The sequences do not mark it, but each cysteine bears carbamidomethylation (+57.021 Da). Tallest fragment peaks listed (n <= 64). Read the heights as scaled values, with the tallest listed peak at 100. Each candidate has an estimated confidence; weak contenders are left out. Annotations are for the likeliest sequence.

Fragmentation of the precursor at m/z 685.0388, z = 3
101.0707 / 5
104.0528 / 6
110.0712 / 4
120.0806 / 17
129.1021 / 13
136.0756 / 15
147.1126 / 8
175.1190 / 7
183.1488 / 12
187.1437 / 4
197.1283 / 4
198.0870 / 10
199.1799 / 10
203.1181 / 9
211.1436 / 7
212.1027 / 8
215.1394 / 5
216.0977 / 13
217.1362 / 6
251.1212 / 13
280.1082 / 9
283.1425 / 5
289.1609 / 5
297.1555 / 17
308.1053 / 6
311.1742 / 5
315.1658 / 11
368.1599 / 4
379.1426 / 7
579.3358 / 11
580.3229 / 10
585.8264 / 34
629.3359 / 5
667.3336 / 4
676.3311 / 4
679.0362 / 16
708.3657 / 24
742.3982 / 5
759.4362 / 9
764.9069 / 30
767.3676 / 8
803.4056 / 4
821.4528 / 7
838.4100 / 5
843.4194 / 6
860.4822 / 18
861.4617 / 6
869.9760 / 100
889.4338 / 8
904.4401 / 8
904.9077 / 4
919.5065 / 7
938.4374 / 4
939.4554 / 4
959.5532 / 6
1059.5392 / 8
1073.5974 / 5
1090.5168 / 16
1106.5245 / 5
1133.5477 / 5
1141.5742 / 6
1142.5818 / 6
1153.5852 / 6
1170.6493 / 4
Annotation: y(1)+ 175.1190; y(2)+ 289.1609; y(11)++ 629.3359; y(13)++ 708.3657; y(14)++ 764.9069; y(15)++ 821.4528; y(16)++ 869.9760; y(16)+++ 580.3229; y(17)++ 919.5065; b(2)+ 216.0977; b(3)+ 315.1658; y(10)-NH3+ 1153.5852; y(16)-NH3++ 861.4617; b(2)-H2O+ 198.0870; b(3)-H2O+ 297.1555; a(1)+ 101.0707; p-H2O+++ 679.0362; internal PI-CO 183.1488; internal VP 197.1283; internal PI 211.1436
Top candidate: QSVPILGTSPISIDRAENR - 0.50; else QSVPILGTSPLSIDRAENR - 0.50
Precursor neutral mass: 2052.095 Da
Apparently also in the isolation window: LSPNVTSIAEIAR (2+), giving y(7)+ 759.4362; y(8)+ 860.4822; y(9)+ 959.5532; y(10)+ 1073.5974; y(11)+ 1170.6493

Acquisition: Enzyme used for proteolysis: trypsin. Instrument: Orbitrap Exploris 480, HCD.